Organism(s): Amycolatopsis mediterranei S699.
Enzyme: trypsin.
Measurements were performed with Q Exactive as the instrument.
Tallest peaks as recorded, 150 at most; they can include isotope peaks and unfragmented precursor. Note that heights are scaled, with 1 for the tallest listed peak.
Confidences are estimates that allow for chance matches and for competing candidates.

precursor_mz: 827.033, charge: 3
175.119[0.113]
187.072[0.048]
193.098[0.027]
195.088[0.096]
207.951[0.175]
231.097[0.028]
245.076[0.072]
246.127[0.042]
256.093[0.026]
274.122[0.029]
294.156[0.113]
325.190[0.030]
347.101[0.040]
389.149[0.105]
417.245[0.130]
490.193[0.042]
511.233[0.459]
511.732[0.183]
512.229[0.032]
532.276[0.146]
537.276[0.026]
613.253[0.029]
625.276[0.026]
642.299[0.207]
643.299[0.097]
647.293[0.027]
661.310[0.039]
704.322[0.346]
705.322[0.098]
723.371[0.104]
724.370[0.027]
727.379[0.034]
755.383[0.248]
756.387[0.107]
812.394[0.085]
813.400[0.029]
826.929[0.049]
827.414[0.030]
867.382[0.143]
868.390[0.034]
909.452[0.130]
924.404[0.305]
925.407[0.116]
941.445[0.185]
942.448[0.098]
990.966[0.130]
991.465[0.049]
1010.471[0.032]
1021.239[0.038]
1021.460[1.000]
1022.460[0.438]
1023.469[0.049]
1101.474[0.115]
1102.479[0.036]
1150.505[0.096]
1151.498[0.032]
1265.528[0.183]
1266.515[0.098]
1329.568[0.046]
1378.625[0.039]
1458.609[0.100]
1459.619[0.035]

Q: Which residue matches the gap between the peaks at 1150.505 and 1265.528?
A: The interval measures 115.023 and matches aspartate (D), residue mass 115.027.

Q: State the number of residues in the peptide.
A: The peptide has 22 residues.

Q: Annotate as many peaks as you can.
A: 175.119 is y1 +R, 417.245 is y3 +LE, 532.276 is y4 +D, 647.293 is y5 +D, 704.322 is y6 +G, 867.382 is y7 +Y, 924.404 is y8 +G, 1021.460 is y9 +P, 511.233 is y9^2, 1150.505 is y10 +E, 1265.528 is y11 +D, 1378.625 is y12 +L, 195.088 is b2 +GH, 294.156 is b3 +V, 642.299 is b6 +YNA, 755.383 is b7 +L, 941.445 is b9 +GE, 1101.474 is b10 +C(cam), 625.276 is b6-17, 187.072 is internal-GE, 245.076 is internal-DE, 246.127 is internal-C(cam)L-28, 274.122 is internal-C(cam)L, 347.101 is internal-GEC(cam), 389.149 is internal-C(cam)LD, 490.193 is internal-PGYGD, 511.732 is y9^2 13C, 512.229 is y9^2 13C2, 643.299 is b6 13C, 705.322 is y6 13C, 756.387 is b7 13C, 868.390 is y7 13C, 925.407 is y8 13C, 942.448 is b9 13C, 1022.460 is y9 13C, 1023.469 is y9 13C2, 1102.479 is b10 13C

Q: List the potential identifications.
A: GHVYNALGEC(cam)LDEPGYGDDLER (very high, 99%)

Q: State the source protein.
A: ATP synthase subunit beta (atpD, A0A9R0UD36), residues 97 to 118.